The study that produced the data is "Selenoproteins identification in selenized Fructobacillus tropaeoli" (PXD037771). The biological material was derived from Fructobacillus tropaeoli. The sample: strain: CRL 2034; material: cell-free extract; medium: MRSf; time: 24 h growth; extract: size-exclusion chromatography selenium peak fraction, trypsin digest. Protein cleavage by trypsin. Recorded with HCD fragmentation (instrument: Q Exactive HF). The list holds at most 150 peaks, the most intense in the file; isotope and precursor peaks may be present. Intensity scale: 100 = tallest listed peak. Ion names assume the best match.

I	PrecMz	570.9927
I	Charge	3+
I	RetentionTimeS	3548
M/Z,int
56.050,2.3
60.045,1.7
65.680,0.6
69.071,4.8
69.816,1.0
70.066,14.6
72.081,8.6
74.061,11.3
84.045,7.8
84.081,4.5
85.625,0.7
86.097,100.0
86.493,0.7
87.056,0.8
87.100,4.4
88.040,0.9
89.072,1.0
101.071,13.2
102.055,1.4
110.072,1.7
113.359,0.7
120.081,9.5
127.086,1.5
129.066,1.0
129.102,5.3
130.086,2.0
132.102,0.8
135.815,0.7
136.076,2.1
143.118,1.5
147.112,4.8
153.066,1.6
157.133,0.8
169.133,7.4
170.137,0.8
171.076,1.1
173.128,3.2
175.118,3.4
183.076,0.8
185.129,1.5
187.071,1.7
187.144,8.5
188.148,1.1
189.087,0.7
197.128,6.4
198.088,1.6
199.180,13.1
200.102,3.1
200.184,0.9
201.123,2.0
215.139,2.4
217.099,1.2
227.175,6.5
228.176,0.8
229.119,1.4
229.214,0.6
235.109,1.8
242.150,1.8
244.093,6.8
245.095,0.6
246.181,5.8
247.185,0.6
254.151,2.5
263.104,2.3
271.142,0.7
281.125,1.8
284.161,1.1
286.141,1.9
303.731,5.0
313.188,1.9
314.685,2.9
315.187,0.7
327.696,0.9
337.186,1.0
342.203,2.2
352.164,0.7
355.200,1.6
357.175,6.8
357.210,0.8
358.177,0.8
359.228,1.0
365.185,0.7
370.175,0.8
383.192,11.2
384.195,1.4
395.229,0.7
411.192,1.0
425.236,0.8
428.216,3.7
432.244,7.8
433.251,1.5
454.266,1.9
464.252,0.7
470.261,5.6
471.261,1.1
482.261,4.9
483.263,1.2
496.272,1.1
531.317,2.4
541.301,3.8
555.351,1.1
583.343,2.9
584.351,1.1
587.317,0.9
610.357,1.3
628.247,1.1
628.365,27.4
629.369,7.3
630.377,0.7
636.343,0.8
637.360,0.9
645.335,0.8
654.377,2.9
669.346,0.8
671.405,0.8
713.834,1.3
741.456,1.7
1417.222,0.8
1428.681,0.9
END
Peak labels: 86.097 immonium L/I; 628.365 y6; 70.066 immonium P; 101.071 immonium Q; 199.180 a2; 74.061 y1++; 383.192 internal PVGE; 72.081 immonium V; 187.144 internal TI-CO; 84.045 immonium E-H2O; 432.244 y4; 169.133 internal PV-CO; 629.369 y6 isotope; 244.093 internal DQ; 357.175 internal LDQ; 227.175 b2; 197.128 internal PV; 246.181 y2; 470.261 b4; 129.102 y1-H2O; 482.261 internal PVGEV; 147.112 y1; 84.081 immonium K-NH3; 87.100 immonium L/I isotope; 428.216 internal DQLA; 200.102 internal AQ; 314.685 y6++; 583.343 b5; 654.377 b6; 254.151 internal PVG; 215.139 internal TI; 531.317 y5; 342.203 b3; 130.086 y1-NH3; 201.123 internal LD-CO; 286.141 internal VGE; 313.188 internal QLA; 242.150 internal QL; 60.045 immonium S; 187.071 internal GE; 741.456 y7; 185.129 internal LA; 433.251 y4 isotope; 102.055 immonium E; 384.195 internal PVGE isotope; 229.119 internal LD; 610.357 y6-H2O; 483.263 internal PVGEV isotope; 555.351 a5; 171.076 internal ST-H2O; 471.261 b4 isotope; 584.351 b5 isotope; 188.148 internal TI-CO isotope; 637.360 b6-NH3; 88.040 immonium D; 200.184 a2 isotope; 357.210 y3-H2O; 228.176 b2 isotope; 170.137 internal PV-CO isotope; 157.133 internal LA-CO; 358.177 internal LDQ isotope; 189.087 internal ST; 630.377 y6 2nd isotope; 315.187 y6++ isotope; 245.095 internal DQ isotope; 247.185 y2 isotope
Best candidate: ILDQLAQSTIPVGEVK
ID confidence: very high, 99%
Mods: none
Calculated mass: 1709.9564 Da
Precursor mass error: -0.0 ppm
Matched intensity: 82%
Bond coverage: 11 of 15
Source protein: Aspartate-semialdehyde dehydrogenase (asd, A0A3F3GXW5)
Neutral mass: 1709.956 Da
Residues whose order the peaks leave open: Q7-T9, G13-E14